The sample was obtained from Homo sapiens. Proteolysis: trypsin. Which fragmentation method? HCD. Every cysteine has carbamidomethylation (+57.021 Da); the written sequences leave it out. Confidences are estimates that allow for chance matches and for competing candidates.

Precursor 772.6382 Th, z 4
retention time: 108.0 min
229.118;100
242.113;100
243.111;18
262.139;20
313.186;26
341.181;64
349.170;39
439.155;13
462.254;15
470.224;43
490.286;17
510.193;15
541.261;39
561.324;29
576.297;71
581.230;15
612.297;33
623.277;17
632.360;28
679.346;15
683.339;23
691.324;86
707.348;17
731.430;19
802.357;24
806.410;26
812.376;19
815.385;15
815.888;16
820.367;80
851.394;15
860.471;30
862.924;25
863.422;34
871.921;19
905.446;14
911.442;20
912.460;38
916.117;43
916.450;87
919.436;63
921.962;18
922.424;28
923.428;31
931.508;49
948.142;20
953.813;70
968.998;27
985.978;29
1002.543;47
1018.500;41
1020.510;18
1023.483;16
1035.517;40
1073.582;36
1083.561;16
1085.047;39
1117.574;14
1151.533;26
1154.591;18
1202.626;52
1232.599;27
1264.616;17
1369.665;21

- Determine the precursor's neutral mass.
  The neutral mass is 3086.524 Da, from (m/z − 1.00728) × 4.

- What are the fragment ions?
  * 262.139 = y2 +DK
* 349.170 = y3 +S
* 462.254 = y4 +L
* 576.297 = y5 +N
* 691.324 = y6 +N[+0.9840]
* 820.367 = y7 +E
* 919.436 = y8 +V
* 1018.500 = y9 +V
* 1117.574 = y10 +V
* 1232.599 = y11 +D
* 1369.665 = y12 +H
* 862.924 = y15²⁺ +NQL
* 912.460 = y16²⁺ +V
* 968.998 = y17²⁺ +L
* 1083.561 = y19²⁺ +TQ
* 1154.591 = y21²⁺ +AA
* 916.117 = y25³⁺
* 953.813 = y26³⁺ +I
* 229.118 = b2 +DL
* 851.394 = b8
* 922.424 = b9 +A
* 1023.483 = b10 +T
* 1151.533 = b11 +Q
* 1264.616 = b12 +L
* 985.978 = b18²⁺
* 1035.517 = b19²⁺ +V
* 1085.047 = b20²⁺ +V
* 802.357 = y7-H2O
* 439.155 = DEGH internal
* 863.422 = y15²⁺ iso1
* 916.450 = y25³⁺ iso1
* 923.428 = b9 iso1

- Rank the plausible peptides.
  DLIDEGHAATQLVNQLHDVVVEN[+0.9840]NLSDK
Assignment confidence: very likely, 90%
Also possible: DLIDEGHAATQLVNQLHDVVVENN[+0.9840]LSDK (long shot, 5%)
The fragments leave the site open.

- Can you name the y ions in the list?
  y2, y3, y4, y5, y6, y7, y8, y9, y10, y11, y12, y15, y16, y17, y19, y21, y25 and y26.

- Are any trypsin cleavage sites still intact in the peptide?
  Count: 0.

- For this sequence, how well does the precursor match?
  Calculation gives m/z 772.6362, hence an error of +2.6 ppm.

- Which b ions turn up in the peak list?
  b2, b8, b9, b10, b11, b12, b18, b19 and b20.